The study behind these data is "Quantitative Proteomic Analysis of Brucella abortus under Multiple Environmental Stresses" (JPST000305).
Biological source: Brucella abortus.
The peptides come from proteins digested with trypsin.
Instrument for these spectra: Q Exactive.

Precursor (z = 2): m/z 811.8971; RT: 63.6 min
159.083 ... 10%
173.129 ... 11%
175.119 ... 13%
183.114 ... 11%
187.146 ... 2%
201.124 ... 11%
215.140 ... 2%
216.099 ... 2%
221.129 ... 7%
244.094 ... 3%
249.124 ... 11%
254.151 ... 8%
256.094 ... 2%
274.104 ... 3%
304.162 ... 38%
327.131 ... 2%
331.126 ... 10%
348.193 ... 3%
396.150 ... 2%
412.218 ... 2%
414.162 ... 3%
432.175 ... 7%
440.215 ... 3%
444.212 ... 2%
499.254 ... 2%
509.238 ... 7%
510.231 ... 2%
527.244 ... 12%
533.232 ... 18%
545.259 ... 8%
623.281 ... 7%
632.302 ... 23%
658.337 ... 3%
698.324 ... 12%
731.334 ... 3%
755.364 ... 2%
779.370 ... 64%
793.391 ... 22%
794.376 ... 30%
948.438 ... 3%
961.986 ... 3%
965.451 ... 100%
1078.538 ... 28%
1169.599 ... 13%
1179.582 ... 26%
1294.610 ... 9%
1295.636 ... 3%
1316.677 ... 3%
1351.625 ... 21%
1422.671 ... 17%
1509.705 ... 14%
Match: ISAGDTLWFVNDER
Estimated confidence: 0.99
PTMs: none
Molecular formula: C72H107N19O24
Calculated mass: 1621.7736 Da
Share of listed intensity explained: 74%
Bonds covered: 12 of 13
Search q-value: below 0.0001
Protein match: DUF306 domain-containing protein (BruAb1_0714, Q57E45)
Location: 115-128
Interpreted peaks:
mz,ion
173.129,a2
175.119,y1
183.114,b2-H2O
187.146,int TL-CO
201.124,b2
215.140,int TL
216.099,int SAG
244.094,int AGD
254.151,b3-H2O
256.094,int GDT-H2O
274.104,int GDT
304.162,y2
331.126,int SAGD
444.212,b5
527.244,b6-H2O
533.232,y4
545.259,b6
632.302,y5
658.337,b7
779.370,y6
965.451,y7
1078.538,y8
1179.582,y9
1294.610,y10
1351.625,y11
1422.671,y12
1509.705,y13